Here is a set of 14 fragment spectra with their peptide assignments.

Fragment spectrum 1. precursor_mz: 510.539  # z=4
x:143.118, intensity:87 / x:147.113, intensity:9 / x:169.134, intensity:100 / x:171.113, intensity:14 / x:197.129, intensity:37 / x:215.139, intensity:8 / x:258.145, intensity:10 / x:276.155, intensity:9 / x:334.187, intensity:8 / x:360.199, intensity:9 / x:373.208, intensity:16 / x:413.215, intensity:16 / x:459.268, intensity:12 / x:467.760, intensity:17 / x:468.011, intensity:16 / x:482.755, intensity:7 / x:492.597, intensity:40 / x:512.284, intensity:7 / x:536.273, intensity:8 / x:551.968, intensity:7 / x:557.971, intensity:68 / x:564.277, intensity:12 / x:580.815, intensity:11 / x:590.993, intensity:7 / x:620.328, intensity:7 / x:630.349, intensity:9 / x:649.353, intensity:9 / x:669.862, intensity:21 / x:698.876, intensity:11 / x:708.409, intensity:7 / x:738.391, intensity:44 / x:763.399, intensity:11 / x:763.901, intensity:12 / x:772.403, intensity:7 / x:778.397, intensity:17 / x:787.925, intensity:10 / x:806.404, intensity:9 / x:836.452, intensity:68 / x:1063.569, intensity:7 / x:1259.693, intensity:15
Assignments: y1 (147.113), y2 (276.155), y3 (413.215), y4 (512.284), y6 (708.409), y10++ (620.328), y11++ (669.862), y12++ (738.391), y12+++ (492.597), y13++ (787.925), y14++ (836.452), y14+++ (557.971), y15+++ (590.993), y16++++ (467.760), b2 (171.113), y2-H2O (258.145), a2 (143.118), int PV-CO (169.134), int PV (197.129), int PVH (334.187), y16++++ iso1 (468.011)
ID: GIPVPVHVDRPYPVVHEK at M+1, probability 0.99
Monoisotopic mass: 2037.1160 Da; Explained intensity: 76%; Bonds covered: 12 of 17; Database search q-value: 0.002; From protein: HL02234p (Vajk3, Q9V3Z9); Position in protein: 123-140

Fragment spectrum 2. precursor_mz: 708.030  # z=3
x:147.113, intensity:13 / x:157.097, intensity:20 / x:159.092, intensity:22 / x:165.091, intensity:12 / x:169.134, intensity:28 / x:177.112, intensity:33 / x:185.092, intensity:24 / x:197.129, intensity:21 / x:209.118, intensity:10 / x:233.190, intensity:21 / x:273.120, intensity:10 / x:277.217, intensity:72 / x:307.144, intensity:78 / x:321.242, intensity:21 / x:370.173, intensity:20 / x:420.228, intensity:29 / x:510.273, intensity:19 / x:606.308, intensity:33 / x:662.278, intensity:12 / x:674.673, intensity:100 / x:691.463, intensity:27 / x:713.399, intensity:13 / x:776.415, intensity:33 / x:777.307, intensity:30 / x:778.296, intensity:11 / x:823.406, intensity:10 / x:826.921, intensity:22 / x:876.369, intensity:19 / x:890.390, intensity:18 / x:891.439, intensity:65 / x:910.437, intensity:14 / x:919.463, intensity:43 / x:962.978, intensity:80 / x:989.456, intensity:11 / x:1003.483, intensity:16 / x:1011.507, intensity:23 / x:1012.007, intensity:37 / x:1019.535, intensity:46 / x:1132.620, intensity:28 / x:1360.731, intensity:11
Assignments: y1 (147.113), y2 (307.144), y3 (420.228), y4 (606.308), y6 (776.415), y7 (891.439), y8 (1019.535), y8++ (510.273), y9 (1132.620), y11 (1360.731), y13++ (826.921), y15++ (919.463), y16++ (962.978), y17++ (1011.507), y17+++ (674.673), b2 (197.129), b8 (876.369), b9 (989.456), a2 (169.134), int PS-CO (157.097), int PS (185.092), int SGQ (273.120), int PSGQ (370.173), int PSGQYE (662.278), Imm-W (159.092), y17++ iso1 (1012.007)
ID: VPSGQYEDILKDGIWLC[Carbamidomethyl]K at M+1, probability 0.99
Monoisotopic mass: 2120.0612 Da; Explained intensity: 73%; Bonds covered: 14 of 17; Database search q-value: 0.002; From protein: GH21596p (Dmel\CG5023, Q9I7J0); Position in protein: 24-41

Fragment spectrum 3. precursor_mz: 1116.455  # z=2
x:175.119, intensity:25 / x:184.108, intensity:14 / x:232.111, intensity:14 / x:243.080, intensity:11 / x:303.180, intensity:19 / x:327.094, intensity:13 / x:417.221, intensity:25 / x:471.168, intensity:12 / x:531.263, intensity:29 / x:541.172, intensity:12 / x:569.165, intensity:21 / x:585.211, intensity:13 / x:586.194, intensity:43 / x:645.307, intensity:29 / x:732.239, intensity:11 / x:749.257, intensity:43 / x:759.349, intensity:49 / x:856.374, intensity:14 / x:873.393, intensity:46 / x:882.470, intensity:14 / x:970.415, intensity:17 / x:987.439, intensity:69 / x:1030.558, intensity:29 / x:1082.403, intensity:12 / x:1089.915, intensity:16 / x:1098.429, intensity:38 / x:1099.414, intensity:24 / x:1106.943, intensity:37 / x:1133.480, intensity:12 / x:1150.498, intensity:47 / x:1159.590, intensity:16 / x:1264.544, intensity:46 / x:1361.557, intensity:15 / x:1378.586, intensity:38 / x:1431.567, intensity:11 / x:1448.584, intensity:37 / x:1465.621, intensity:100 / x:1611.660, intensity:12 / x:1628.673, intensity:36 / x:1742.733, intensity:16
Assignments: y1 (175.119), y2 (303.180), y3 (417.221), y4 (531.263), y5 (645.307), y6 (759.349), y7 (873.393), y8 (987.439), y9 (1150.498), y10 (1264.544), y11 (1378.586), y12 (1465.621), y13 (1628.673), y14 (1742.733), y7-NH3 (856.374), y8-NH3 (970.415), y9-NH3 (1133.480), y11-NH3 (1361.557), y12-NH3 (1448.584), y13-NH3 (1611.660), b2-NH3 (243.080), b4-H2O (471.168), b5-H2O (585.211), b5-NH3 (586.194), b6-NH3 (749.257), a2 (232.111), prec-H2O++ (1106.943)
ID: QMDNNYSNNYNNNNNNQR at M+1, probability 0.99
Monoisotopic mass: 2229.8842 Da; Explained intensity: 79%; Bonds covered: 14 of 17; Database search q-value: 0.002; From protein: Trailer hitch, isoform H (tral, M9PF20); Position in protein: 308-325

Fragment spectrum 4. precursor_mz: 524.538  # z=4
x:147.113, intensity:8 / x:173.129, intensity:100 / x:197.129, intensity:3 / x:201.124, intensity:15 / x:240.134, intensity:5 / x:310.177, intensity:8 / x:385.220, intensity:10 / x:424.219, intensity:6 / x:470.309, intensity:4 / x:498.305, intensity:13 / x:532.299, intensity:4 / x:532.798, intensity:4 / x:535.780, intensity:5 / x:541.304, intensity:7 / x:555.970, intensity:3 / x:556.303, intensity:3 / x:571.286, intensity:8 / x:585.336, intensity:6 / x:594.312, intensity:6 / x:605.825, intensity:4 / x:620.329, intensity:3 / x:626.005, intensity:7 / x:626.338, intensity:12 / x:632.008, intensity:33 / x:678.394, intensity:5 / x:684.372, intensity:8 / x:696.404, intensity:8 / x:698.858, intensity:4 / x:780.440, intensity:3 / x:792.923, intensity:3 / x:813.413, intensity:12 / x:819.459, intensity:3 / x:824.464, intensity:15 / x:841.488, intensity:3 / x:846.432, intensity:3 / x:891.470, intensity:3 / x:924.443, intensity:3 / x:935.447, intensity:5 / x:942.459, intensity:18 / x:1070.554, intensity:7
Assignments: y1 (147.113), y2 (310.177), y3 (424.219), y4 (571.286), y5 (684.372), y6 (813.413), y7 (942.459), y8 (1070.554), y8++ (535.780), y11++ (698.858), y13+++ (555.970), y14+++ (594.312), y15+++ (632.008), b2 (201.124), b5 (585.336), y7-H2O (924.443), a2 (173.129), int IDR (385.220), int IIDR (498.305), y13+++ iso1 (556.303)
ID: SIIDRIPTQKEELFNYK at M+1, probability 0.99
Monoisotopic mass: 2093.1157 Da; Explained intensity: 73%; Bonds covered: 13 of 16; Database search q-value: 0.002; From protein: BcDNA.LD23634 (BcDNA.LD23634, Q9V3Y5); Position in protein: 894-910

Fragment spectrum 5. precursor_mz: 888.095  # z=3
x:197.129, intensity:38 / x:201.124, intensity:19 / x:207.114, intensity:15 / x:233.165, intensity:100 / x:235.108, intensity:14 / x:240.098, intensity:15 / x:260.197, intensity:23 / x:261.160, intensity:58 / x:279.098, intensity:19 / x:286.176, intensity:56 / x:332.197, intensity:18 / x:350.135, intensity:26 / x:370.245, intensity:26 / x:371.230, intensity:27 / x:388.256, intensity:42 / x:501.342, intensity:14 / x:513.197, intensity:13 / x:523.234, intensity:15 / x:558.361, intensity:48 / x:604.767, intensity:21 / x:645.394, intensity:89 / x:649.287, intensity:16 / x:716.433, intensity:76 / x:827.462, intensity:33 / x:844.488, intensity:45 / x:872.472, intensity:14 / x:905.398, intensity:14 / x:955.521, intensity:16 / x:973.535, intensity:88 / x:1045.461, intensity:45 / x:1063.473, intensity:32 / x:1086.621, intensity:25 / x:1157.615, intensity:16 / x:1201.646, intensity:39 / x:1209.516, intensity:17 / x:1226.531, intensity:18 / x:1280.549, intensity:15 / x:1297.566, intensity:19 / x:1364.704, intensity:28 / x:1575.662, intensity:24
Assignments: y2 (260.197), y3 (388.256), y4 (501.342), y5 (558.361), y6 (645.394), y7 (716.433), y8 (844.488), y9 (973.535), y10 (1086.621), y11 (1201.646), y12 (1364.704), b2 (261.160), b3 (332.197), b8 (905.398), b10 (1063.473), b11 (1226.531), b12 (1297.566), b14 (1575.662), y3-H2O (370.245), y3-NH3 (371.230), y8-NH3 (827.462), y9-H2O (955.521), b10-H2O (1045.461), b11-NH3 (1209.516), b12-NH3 (1280.549), a2 (233.165), int YA-CO (207.114), int YA (235.108), int YD (279.098), int AYD (350.135), int YAYD (513.197)
ID: FLANQDTDGTYAYDIEQASGIQIK at M+1, probability 0.99
Monoisotopic mass: 2660.2606 Da; Explained intensity: 84%; Bonds covered: 16 of 23; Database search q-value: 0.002

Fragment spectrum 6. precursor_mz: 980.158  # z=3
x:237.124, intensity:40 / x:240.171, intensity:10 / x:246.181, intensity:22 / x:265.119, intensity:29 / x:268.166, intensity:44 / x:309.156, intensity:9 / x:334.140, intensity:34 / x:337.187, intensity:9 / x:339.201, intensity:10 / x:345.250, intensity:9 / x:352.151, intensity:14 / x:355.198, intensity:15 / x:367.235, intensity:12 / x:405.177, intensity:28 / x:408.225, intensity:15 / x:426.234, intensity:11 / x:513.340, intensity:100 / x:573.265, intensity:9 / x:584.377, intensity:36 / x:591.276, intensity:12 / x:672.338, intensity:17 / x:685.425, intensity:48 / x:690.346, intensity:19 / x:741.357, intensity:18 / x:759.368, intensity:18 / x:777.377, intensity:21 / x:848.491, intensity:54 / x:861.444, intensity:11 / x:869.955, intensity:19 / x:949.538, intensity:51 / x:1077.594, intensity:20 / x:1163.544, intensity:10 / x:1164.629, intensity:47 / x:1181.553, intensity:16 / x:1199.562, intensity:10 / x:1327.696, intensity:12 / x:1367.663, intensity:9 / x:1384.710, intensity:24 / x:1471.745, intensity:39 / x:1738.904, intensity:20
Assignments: y2 (246.181), y3 (345.250), y5 (513.340), y6 (584.377), y7 (685.425), y8 (848.491), y9 (949.538), y10 (1077.594), y11 (1164.629), y12 (1327.696), y13 (1384.710), y14 (1471.745), y17 (1738.904), y17++ (869.955), b2 (265.119), b3 (352.151), b6 (591.276), b7 (690.346), b8 (777.377), b12 (1199.562), y17-NH3++ (861.444), b3-H2O (334.140), b4-H2O (405.177), b6-H2O (573.265), b7-H2O (672.338), b8-H2O (759.368), b12-H2O (1181.553), a2 (237.124), int PAV (268.166), int APAV (339.201), int PAVS (355.198), int PAVV (367.235)
ID: TYSAPAVSTYSAPAVSGYSQTYTAPAVVK at M+1, probability 0.99
Monoisotopic mass: 2936.4444 Da; Explained intensity: 90%; Bonds covered: 18 of 28; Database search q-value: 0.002; From protein: RE22786p (Dmel\CG32603, Q8IR57); Position in protein: 145-173

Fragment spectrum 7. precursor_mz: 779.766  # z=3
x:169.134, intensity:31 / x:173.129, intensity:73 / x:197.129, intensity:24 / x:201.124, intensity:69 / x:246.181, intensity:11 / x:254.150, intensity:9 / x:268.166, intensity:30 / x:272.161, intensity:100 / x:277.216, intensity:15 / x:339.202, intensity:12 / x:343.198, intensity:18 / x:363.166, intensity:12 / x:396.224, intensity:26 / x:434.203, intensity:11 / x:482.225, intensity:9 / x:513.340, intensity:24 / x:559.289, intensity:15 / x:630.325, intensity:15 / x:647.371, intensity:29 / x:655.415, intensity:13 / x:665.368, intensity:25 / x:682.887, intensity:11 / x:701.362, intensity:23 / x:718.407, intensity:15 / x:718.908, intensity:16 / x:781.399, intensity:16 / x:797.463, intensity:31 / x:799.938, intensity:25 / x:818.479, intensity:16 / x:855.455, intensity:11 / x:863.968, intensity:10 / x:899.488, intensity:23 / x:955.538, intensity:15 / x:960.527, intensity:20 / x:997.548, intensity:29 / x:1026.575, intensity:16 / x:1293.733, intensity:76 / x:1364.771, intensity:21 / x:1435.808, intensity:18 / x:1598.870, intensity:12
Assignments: y2 (246.181), y3++ (173.129), y5 (513.340), y7 (655.415), y8 (818.479), y9 (955.538), y10 (1026.575), y13 (1293.733), y13++ (647.371), y14 (1364.771), y14++ (682.887), y15 (1435.808), y15++ (718.407), y16 (1598.870), y16++ (799.938), y17++ (863.968), y18++ (899.488), y20++ (997.548), b2 (201.124), b3 (272.161), b4 (343.198), y17-NH3++ (855.455), b3-H2O (254.150), int PV-CO (169.134), int PV (197.129), int APV (268.166), int VAAP (339.202), int AQY (363.166), int PVAQ (396.224), int AQYA (434.203), int PVAQY (559.289), int PVAQYA (630.325), y15++ iso1 (718.908)
ID: TVAAPVAQYAAPAVAHYAAPAVVK at M+1, probability 0.99
Monoisotopic mass: 2335.2689 Da; Explained intensity: 86%; Bonds covered: 16 of 23; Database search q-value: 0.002

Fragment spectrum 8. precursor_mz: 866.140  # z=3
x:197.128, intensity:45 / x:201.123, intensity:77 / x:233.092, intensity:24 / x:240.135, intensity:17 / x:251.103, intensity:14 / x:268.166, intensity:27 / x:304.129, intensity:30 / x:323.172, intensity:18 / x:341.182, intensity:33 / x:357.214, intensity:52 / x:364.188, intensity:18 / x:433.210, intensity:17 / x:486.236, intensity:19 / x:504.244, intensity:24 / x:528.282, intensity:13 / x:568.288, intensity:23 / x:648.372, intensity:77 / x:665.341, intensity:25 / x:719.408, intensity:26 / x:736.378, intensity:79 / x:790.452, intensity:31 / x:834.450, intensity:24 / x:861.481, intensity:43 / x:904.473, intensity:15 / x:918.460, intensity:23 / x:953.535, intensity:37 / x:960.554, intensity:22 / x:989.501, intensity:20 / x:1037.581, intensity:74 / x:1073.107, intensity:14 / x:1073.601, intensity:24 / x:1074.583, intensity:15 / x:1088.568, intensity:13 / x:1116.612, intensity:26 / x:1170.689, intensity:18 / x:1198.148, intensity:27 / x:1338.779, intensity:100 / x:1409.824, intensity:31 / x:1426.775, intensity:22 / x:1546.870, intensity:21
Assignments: y6 (648.372), y7 (719.408), y8 (790.452), y9 (861.481), y10 (960.554), y12 (1170.689), y14 (1338.779), y15 (1409.824), y16 (1546.870), y19++ (953.535), y21++ (1037.581), y22++ (1073.107), y23++ (1116.612), y24++ (1198.148), b2 (201.123), b3 (364.188), b4-H2O (433.210), b5-H2O (504.244), int PV (197.128), int YS-H2O (233.092), int APA (240.135), int YS (251.103), int APV (268.166), int PAPVY (528.282), int PVYHA (568.288), int PAPVYH (665.341), y22++ iso1 (1073.601)
ID: TVYSAPAPVYHAPAPLVAAAPAAYVK at M+1, probability 0.99
Monoisotopic mass: 2594.3897 Da; Explained intensity: 71%; Bonds covered: 14 of 25; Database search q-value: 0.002; From protein: Uncharacterized protein (Dmel\CG8543, Q9VS75); Position in protein: 173-198

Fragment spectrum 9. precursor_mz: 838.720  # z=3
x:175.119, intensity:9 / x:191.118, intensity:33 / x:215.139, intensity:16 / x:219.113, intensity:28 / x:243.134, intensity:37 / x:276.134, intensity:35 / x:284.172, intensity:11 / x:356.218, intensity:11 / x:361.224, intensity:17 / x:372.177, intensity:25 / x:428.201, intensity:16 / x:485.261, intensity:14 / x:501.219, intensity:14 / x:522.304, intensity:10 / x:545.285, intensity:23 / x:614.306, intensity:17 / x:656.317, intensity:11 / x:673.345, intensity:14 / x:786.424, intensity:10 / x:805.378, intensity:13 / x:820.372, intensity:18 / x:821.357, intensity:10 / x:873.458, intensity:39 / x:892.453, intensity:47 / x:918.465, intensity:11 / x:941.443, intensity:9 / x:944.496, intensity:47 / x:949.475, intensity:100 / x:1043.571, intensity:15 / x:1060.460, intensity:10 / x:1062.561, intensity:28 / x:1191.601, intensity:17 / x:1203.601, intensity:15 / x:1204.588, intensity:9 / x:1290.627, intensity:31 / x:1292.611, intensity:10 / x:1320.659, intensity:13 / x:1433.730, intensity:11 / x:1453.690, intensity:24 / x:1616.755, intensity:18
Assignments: y2 (284.172), y5 (545.285), y6 (673.345), y7 (786.424), y8 (873.458), y9 (944.496), y10 (1043.571), y11 (1203.601), y12 (1290.627), y13 (1453.690), y14 (1616.755), b2 (219.113), b3 (276.134), b9 (1060.460), y6-NH3 (656.317), a2 (191.118)
ID: FAGIDETYYYSC[Carbamidomethyl]VASLQGGFHK at M+1, probability 0.99
Monoisotopic mass: 2512.1369 Da; Explained intensity: 43%; Bonds covered: 13 of 21; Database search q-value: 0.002

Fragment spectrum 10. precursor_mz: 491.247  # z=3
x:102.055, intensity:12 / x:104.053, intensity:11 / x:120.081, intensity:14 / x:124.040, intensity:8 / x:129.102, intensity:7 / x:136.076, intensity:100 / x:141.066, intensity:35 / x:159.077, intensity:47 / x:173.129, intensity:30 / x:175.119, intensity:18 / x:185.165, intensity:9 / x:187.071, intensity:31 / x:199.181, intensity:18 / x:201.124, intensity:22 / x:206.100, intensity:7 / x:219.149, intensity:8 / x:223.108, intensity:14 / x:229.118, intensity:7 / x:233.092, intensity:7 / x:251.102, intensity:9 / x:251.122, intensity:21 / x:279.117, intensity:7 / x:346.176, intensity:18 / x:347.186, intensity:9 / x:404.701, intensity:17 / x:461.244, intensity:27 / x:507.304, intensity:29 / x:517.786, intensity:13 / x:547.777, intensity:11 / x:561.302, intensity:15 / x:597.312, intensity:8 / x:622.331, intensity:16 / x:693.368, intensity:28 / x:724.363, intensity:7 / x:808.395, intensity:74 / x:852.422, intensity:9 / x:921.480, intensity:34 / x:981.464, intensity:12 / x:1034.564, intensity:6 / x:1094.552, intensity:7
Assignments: y1 (175.119), y4 (507.304), y5 (622.331), y6 (693.368), y6++ (347.186), y7 (808.395), y7++ (404.701), y8 (921.480), y8++ (461.244), y9 (1034.564), y9++ (517.786), y10++ (561.302), b2 (187.071), a2 (159.077), int SL-CO (173.129), int SL (201.124), int YS-CO (223.108), int ID (229.118), int YS-H2O (233.092), int YS (251.102), Imm-E (102.055), Imm-F (120.081), Imm-Y (136.076)
ID: GEYSLIDADGFKR at M+1, probability 0.99
Monoisotopic mass: 1469.7151 Da; Explained intensity: 74%; Bonds covered: 9 of 12; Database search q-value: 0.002; From protein: Ccp84Ae (Ccp84Ae, O97062); Position in protein: 79-91

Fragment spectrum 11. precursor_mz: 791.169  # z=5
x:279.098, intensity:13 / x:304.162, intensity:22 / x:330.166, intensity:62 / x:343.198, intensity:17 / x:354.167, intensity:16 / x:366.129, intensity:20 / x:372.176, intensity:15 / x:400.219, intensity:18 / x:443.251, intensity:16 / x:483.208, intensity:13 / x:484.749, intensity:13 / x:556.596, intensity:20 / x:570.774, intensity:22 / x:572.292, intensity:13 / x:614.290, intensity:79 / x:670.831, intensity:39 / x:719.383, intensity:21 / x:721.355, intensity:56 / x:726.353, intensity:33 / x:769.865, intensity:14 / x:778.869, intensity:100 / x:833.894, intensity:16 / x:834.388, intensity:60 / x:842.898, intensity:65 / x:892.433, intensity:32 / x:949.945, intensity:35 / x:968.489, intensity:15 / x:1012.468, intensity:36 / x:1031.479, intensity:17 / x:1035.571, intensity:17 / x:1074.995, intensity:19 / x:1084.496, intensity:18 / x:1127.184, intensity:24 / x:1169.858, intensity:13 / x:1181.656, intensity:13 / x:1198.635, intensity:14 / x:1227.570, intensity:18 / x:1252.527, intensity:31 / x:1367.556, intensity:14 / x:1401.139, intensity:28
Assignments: y2 (304.162), y6 (726.353), y8 (968.489), y8++ (484.749), y10++ (570.774), y11 (1227.570), y11++ (614.290), y12++ (670.831), y13++ (721.355), y14++ (778.869), y15++ (842.898), y16++ (892.433), y17++ (949.945), y18++ (1031.479), y19++ (1074.995), y24++ (1401.139), y30+++ (1169.858), b3 (330.166), b4 (443.251), b5 (572.292), y14-H2O++ (769.865), y15-H2O++ (833.894), y15-NH3++ (834.388), int YD (279.098), int ELE-H2O (354.167), int SYD (366.129), int ELE (372.176)
ID: TVELEEVDPHPQYTYSYDVQDTLSGDNKGHVEER at M+2, probability 0.99
Monoisotopic mass: 3948.7926 Da; Explained intensity: 77%; Bonds covered: 17 of 33; From protein: Ccp84Ae (Ccp84Ae, O97062); Position in protein: 39-72

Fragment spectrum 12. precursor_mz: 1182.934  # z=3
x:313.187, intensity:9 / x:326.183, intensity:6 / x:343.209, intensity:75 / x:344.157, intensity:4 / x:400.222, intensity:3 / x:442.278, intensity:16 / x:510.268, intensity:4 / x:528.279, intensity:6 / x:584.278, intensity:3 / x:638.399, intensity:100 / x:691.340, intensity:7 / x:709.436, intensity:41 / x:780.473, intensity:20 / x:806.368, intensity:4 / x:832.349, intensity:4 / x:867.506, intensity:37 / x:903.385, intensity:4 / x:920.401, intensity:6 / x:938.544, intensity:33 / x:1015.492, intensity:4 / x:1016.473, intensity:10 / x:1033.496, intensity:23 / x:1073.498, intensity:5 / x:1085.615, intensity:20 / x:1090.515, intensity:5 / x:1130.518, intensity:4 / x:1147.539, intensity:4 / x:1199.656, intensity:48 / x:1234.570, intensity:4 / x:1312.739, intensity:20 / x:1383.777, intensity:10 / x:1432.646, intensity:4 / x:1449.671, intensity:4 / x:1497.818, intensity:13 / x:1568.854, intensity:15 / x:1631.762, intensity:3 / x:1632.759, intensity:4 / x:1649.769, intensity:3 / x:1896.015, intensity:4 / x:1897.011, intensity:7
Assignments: y3 (343.209), y4 (442.278), y6 (638.399), y7 (709.436), y8 (780.473), y9 (867.506), y10 (938.544), y11 (1085.615), y12 (1199.656), y13 (1312.739), y14 (1383.777), y15 (1497.818), y16 (1568.854), y20 (1896.015), b3 (313.187), b4 (400.222), b5 (528.279), b6 (691.340), b7 (806.368), b9 (1033.496), b10 (1090.515), b11 (1147.539), b12 (1234.570), b14 (1449.671), b16 (1649.769), y3-NH3 (326.183), b5-H2O (510.268), b8-NH3 (903.385), b9-H2O (1015.492), b9-NH3 (1016.473), b10-NH3 (1073.498), b11-NH3 (1130.518), b14-NH3 (1432.646), b16-H2O (1631.762), b16-NH3 (1632.759), int QSQ (344.157), y20 iso1 (1897.011)
ID: AIQSQYDNLGGSSQSINGGVANAINFASAAPVVPAR at M+2, probability 0.95
Monoisotopic mass: 3543.7706 Da; Explained intensity: 98%; Bonds covered: 24 of 35; From protein: RT02919p (TwdlO, Q9VBD8); Position in protein: 166-201

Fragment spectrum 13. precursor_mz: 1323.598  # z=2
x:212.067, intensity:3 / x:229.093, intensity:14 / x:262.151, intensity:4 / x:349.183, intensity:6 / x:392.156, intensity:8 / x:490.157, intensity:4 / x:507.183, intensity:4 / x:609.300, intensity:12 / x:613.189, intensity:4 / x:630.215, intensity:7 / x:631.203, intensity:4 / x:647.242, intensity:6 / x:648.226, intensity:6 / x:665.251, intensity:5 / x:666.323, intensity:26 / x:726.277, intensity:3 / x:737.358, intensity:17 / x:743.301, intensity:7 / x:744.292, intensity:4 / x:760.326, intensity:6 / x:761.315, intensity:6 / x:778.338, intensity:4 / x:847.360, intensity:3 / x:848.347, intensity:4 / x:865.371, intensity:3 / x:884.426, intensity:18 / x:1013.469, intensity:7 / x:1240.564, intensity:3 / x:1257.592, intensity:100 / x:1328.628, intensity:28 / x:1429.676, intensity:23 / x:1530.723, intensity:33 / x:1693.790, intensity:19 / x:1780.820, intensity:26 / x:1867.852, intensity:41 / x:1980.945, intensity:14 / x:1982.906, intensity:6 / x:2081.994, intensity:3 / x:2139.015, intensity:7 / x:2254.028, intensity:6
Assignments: y2 (262.151), y3 (349.183), y5 (609.300), y6 (666.323), y7 (737.358), y8 (884.426), y9 (1013.469), y11 (1257.592), y12 (1328.628), y13 (1429.676), y14 (1530.723), y15 (1693.790), y16 (1780.820), y17 (1867.852), y18 (1980.945), y19 (2081.994), y20 (2139.015), y21 (2254.028), b2 (229.093), b3 (392.156), b4 (507.183), b6 (665.251), b7 (778.338), b8 (865.371), y11-NH3 (1240.564), b2-NH3 (212.067), b4-NH3 (490.157), b6-H2O (647.242), b6-NH3 (648.226), b7-H2O (760.326), b7-NH3 (761.315), b8-H2O (847.360), b8-NH3 (848.347)
ID: NNYDGTLSSYTTAPFEFAGPYSSR at M+1, probability 0.99
Monoisotopic mass: 2644.1718 Da; Explained intensity: 93%; Bonds covered: 19 of 23; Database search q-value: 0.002; From protein: Cuticle protein 16.5 (Dmel\CG13047, Q9VV18); Position in protein: 52-75

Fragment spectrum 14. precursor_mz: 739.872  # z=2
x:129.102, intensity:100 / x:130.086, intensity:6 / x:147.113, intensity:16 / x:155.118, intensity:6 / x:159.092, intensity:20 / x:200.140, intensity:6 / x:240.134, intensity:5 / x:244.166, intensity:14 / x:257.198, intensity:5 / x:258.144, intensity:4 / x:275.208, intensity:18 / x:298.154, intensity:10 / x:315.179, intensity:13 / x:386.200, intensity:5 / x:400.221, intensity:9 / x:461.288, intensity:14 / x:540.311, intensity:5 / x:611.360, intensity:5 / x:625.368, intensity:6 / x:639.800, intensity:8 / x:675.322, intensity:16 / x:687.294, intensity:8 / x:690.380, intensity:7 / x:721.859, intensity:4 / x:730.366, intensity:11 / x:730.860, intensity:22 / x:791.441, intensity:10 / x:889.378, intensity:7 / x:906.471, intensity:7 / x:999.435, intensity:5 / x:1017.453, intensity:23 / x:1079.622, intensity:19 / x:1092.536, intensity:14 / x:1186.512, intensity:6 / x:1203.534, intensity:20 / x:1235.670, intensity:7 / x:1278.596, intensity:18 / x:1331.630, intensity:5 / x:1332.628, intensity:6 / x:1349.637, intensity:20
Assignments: y1 (147.113), y2 (275.208), y3 (461.288), y6 (791.441), y7 (906.471), y9 (1092.536), y11 (1278.596), y11++ (639.800), y12 (1349.637), y12++ (675.322), b2 (200.140), b4 (386.200), b7 (687.294), b10 (1017.453), b11 (1203.534), b12 (1331.630), y1-H2O (129.102), y1-NH3 (130.086), y2-H2O (257.198), b3-NH3 (240.134), b10-H2O (999.435), b11-NH3 (1186.512), prec-H2O++ (730.366), prec-NH3++ (730.860), int WK (315.179), Imm-W (159.092), b12 iso1 (1332.628)
ID: KAGEGEDTTQWKK at M+1, probability 0.99
Monoisotopic mass: 1476.7209 Da; Explained intensity: 80%; Bonds covered: 8 of 12; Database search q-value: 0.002; From protein: LD07162p (vig, Q9V426); Position in protein: 316-328

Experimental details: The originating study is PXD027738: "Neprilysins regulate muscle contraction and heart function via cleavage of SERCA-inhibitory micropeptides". Organism: Drosophila melanogaster. The study asks how the Drosophila endopeptidase Neprilysin 4 (Nep4) regulates SERCA-inhibitory Sarcolamban micropeptides, and through them muscle contraction and heart function. In this dataset, anti-GFP pull-downs from third instar larvae expressing GFP-tagged Nep4 in muscle were run to find interaction partners. Label-free quantification was planned against GFP-only control genotypes. Conditions of this sample: material: third instar larvae; genotype: mef2-Gal4 > UAS-Nep4A::roGFP (muscle overexpression of GFP-tagged Nep4); treatment: bait: Nep4A::roGFP; extract: anti-GFP pull-down, on-bead tryptic digest. Digestion was done with trypsin. MS used: Q Exactive.